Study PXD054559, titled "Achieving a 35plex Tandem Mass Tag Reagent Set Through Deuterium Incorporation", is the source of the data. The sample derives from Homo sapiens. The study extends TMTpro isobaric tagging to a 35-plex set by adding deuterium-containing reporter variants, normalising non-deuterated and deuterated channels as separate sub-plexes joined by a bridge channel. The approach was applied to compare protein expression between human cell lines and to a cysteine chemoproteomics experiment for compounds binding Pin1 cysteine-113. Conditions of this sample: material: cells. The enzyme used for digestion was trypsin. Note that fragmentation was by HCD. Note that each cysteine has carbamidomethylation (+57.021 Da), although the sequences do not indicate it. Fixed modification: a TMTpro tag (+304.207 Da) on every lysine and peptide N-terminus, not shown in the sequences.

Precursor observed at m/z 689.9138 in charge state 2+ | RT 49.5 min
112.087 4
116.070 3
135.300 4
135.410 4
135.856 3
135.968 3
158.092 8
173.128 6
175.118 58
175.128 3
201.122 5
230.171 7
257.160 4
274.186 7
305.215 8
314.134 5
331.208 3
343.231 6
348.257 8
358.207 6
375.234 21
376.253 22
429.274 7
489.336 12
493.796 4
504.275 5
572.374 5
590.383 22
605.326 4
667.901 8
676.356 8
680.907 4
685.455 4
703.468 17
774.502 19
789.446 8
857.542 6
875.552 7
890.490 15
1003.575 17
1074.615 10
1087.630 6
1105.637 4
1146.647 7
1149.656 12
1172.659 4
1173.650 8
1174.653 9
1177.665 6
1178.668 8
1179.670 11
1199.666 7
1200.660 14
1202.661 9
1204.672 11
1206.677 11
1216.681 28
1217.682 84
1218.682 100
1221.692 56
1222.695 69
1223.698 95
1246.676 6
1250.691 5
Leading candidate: ALTLATETVR [99%]
Modifications: only the fixed ones
Chemical formula: C54[13C]7H108N14[15N]2O19
Mass error: -1.6 ppm
Matched intensity: 33%
Bond coverage: 9 of 9
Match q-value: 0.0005
Protein match: T-complex protein 1 subunit delta (CCT4, P50991)
Neutral mass: 1377.813 Da
Termini: one end was not made by the enzyme
Peak annotations: 112.087 -> immonium R-17 | 158.092 -> y1-17 | 175.118 -> y1 | 257.160 -> y2-17 | 274.186 -> y2 | 305.215 -> tag ion | 348.257 -> a1 | 358.207 -> y3-17 | 375.234 -> y3 | 376.253 -> b1 | 489.336 -> b2 | 504.275 -> y4 | 572.374 -> b3-18 | 590.383 -> b3 | 605.326 -> y5 | 676.356 -> y6 | 680.907 -> prec-18^2+ | 685.455 -> b4-18 | 703.468 -> b4 | 774.502 -> b5 | 789.446 -> y7 | 857.542 -> b6-18 | 875.552 -> b6 | 890.490 -> y8 | 1003.575 -> y9 | 1087.630 -> b8-18 | 1105.637 -> b8